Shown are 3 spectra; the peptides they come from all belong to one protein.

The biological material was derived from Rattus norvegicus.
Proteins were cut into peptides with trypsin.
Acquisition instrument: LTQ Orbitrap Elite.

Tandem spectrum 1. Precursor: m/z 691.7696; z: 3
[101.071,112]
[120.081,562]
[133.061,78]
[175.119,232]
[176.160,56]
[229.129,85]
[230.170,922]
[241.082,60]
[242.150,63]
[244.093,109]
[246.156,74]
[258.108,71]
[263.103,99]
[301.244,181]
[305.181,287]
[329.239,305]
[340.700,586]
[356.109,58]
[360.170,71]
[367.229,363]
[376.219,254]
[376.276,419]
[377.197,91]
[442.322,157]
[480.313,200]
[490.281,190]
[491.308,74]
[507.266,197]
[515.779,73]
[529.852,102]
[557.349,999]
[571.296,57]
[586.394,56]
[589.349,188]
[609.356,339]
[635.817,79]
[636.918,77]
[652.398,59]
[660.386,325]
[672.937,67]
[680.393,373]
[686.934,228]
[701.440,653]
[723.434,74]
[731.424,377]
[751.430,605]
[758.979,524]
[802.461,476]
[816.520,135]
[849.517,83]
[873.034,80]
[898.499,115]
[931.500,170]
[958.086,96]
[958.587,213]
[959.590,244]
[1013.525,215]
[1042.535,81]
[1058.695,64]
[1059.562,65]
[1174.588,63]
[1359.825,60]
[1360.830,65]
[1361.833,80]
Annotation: 376.28: y_1 | 246.16: y_2++ | 701.44: y_4 | 1058.70: y_5 | 529.85: y_5++ | 586.39: y_6++ | 636.92: y_7++ | 758.98: y_9++ | 873.03: y_11++ | 329.24: b_1 | 442.32: b_2 | 557.35: b_3 | 686.93: b_8++ | 849.52: b_11++ | 301.24: a_1 | 816.52: internal PFTIK(tmt) | 120.08: imm(F) | 230.17: intact tag
Putative IDs: {"(tmt)-VLDPFTIK(tmt)PLDK(tmt)": "99%"}

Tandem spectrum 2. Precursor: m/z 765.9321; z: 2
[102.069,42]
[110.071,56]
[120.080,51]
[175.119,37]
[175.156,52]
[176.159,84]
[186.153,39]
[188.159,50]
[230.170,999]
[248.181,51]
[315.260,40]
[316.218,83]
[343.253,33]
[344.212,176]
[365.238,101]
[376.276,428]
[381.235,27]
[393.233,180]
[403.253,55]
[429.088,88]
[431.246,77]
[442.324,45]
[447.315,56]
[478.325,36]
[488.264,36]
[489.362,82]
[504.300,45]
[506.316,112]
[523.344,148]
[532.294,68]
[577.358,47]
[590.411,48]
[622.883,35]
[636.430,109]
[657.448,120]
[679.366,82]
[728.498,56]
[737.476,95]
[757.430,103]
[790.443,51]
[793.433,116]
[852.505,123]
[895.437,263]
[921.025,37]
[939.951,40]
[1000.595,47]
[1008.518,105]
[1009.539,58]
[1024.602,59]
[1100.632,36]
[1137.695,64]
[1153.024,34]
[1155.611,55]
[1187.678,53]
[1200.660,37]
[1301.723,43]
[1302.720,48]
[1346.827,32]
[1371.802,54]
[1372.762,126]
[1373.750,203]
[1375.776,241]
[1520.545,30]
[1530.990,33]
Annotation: 376.28: y_1 | 523.34: y_2 | 636.43: y_3 | 852.51: y_5 | 1100.63: y_7 | 344.21: b_1 | 431.25: b_2 | 532.29: b_3 | 679.37: b_4 | 895.44: b_6 | 1008.52: b_7 | 506.32: y_2-NH3 | 316.22: a_1 | 403.25: a_2 | 504.30: a_3 | 757.43: prec-NH3++ | 120.08: imm(F) | 230.17: intact tag
Putative IDs: {"(tmt)-NSTFSELFK(tmt)": "99%"}

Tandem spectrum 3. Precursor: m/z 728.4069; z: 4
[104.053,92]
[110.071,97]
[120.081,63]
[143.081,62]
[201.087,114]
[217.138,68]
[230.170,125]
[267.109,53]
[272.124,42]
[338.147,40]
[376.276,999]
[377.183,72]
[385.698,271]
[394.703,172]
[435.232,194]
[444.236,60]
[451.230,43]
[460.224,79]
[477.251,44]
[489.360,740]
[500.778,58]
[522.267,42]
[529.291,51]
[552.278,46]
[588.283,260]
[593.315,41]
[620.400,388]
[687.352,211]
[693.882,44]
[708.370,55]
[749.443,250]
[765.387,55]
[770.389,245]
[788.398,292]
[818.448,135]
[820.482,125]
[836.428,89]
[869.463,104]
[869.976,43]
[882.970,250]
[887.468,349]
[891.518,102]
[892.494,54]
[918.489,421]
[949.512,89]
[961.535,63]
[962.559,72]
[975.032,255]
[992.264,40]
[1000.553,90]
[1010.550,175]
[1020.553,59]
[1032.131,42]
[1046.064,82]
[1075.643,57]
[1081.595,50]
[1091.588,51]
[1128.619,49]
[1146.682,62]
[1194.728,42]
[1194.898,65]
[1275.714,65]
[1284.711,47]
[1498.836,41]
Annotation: 376.28: y_1 | 489.36: y_2 | 620.40: y_3 | 749.44: y_4 | 820.48: y_5 | 891.52: y_6 | 962.56: y_7 | 1075.64: y_8 | 1146.68: y_9 | 1275.71: y_10 | 460.22: b_2 | 588.28: b_3 | 687.35: b_4 | 788.40: b_5 | 887.47: b_6 | 1000.55: b_7 | 1128.62: b_9 | 1284.71: b_11 | 1498.84: b_13 | 818.45: b_14++ | 882.97: b_15++ | 918.49: b_16++ | 975.03: b_17++ | 1010.55: b_18++ | 1046.06: b_19++ | 1081.60: b_20++ | 770.39: b_5-H2O | 869.46: b_6-H2O | 143.08: internal AA | 201.09: internal EA | 267.11: internal HE | 272.12: internal AAE | 338.15: internal HEA | 451.23: internal LHEA | 104.05: imm(M) | 110.07: imm(H) | 230.17: intact tag
Putative IDs: {"(tmt)-DDQVTVIGAGVTLHEALAAAEMLK(tmt)": "99%"}

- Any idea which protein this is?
  Transketolase (Tkt, P50137).

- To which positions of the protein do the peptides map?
  NSTFSELFK (344-352), DDQVTVIGAGVTLHEALAAAEMLK (500-523), VLDPFTIKPLDK (531-542).

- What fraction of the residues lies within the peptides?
  7% of the protein: 45 of 623 residues.